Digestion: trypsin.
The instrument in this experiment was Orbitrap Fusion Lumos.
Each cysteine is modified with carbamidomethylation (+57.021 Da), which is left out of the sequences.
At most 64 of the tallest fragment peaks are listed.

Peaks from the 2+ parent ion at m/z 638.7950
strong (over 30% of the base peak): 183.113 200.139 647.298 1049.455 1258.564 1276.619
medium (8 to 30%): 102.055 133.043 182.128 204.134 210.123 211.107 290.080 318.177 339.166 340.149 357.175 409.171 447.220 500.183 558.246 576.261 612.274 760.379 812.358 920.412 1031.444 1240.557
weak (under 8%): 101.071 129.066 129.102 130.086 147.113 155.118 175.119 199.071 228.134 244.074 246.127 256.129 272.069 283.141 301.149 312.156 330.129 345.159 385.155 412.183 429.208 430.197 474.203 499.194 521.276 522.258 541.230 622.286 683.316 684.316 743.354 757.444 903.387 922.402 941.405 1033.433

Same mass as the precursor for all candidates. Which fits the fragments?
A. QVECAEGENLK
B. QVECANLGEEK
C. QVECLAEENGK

QVECLAEENGK, labeled C. The b and y ions that match come to 6 for A, 6 for B and 11 for C.

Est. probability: 0.99
Assignments:
647.298	y6+
200.139	a2+
1049.455	y9+
318.177	y3+
760.379	y7+
920.412	y8+
576.261	y5+
447.220	y4+
204.134	y2+
133.043	imm C(cam)
211.107	b2-NH3+
210.123	b2-H2O+
340.149	b3-NH3+
357.175	b3+
1031.444	y9-H2O+
500.183	b4-NH3+
102.055	imm E
558.246	y5-H2O+
612.274	b5-H2O+
339.166	b3-H2O+
290.080	EC internal
812.358	b7-H2O+
228.134	b2+
129.102	y1-H2O+
301.149	y3-NH3+
429.208	y4-H2O+
941.405	b8-H2O+
430.197	y4-NH3+
147.113	y1+
272.069	EC-H2O internal
903.387	y8-NH3+
101.071	a1+
499.194	b4-H2O+
474.203	ECLA internal
330.129	AEE internal
683.316	b6-H2O+
130.086	y1-NH3+
345.159	CLA internal
743.354	y7-NH3+